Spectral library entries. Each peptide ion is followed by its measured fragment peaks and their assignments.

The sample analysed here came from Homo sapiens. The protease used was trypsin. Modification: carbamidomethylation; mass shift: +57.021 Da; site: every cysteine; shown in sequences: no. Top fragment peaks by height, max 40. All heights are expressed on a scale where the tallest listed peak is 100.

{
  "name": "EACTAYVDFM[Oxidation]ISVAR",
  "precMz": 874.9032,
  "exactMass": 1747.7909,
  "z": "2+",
  "peak_list": [[147.114, 13], [171.077, 8], [173.093, 10, "a_2"], [175.120, 17, "y_1"], [201.125, 10, "int(IS)"], [215.139, 10], [219.176, 30], [335.178, 7], [343.109, 7, "b_3-18"], [361.120, 7, "b_3"], [427.293, 18], [432.261, 12, "y_4"], [497.186, 21], [515.192, 7, "b_5-18"], [533.206, 9, "b_5"], [540.374, 21], [748.007, 7], [754.337, 10], [839.445, 7, "y_7"], [866.946, 12], [890.479, 20, "y_8-64"], [954.479, 77, "y_8"], [985.488, 7], [989.555, 14, "y_9-64"], [991.567, 7], [992.590, 7], [1021.552, 8], [1053.552, 50, "y_9"], [1054.543, 19], [1082.479, 18], [1114.547, 7], [1152.611, 32, "y_10-64"], [1169.527, 18], [1170.510, 8], [1216.606, 100, "y_10"], [1218.646, 9], [1287.665, 19, "y_11"], [1288.647, 13], [1388.718, 15, "y_12"], [1390.692, 11]]
}
P(correct): 0.99

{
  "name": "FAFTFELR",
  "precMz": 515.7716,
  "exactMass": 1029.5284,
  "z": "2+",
  "peak_list": [[159.047, 3], [171.102, 4], [175.119, 9, "y_1"], [176.109, 4], [191.119, 56, "a_2"], [197.275, 4], [203.723, 3], [217.561, 4], [219.114, 28, "b_2"], [219.176, 33], [221.129, 5], [283.045, 4], [288.205, 16, "y_2"], [373.686, 4], [391.193, 6], [498.214, 7], [564.315, 30, "y_4"], [565.329, 4], [625.257, 5], [665.366, 54, "y_5"], [731.411, 8], [811.320, 5], [812.435, 100, "y_6"], [883.481, 19, "y_7"], [884.468, 11]]
}
P(correct): 0.99

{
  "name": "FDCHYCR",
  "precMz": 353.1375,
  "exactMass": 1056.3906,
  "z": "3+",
  "peak_list": [[120.081, 100, "Imm-F"], [129.102, 16], [133.061, 9], [136.076, 11, "Imm-Y"], [141.102, 9], [143.081, 9], [145.097, 21], [147.113, 15], [171.076, 26], [175.119, 18, "y_1"], [183.113, 33], [200.139, 13], [211.108, 20], [218.150, 32], [228.134, 20], [233.129, 16], [235.131, 15], [239.637, 10], [261.123, 19], [284.160, 7], [332.160, 17], [335.150, 10, "y_2"], [360.199, 31], [381.214, 23], [426.235, 11], [454.231, 12], [469.253, 9], [478.266, 92], [487.302, 7], [498.212, 29, "y_3"], [504.289, 13], [558.256, 22], [592.306, 21], [609.300, 15], [635.273, 40, "y_4"], [673.369, 9], [714.275, 8], [773.429, 24], [795.298, 13, "y_5"], [910.331, 13, "y_6"]]
}
P(correct): 0.99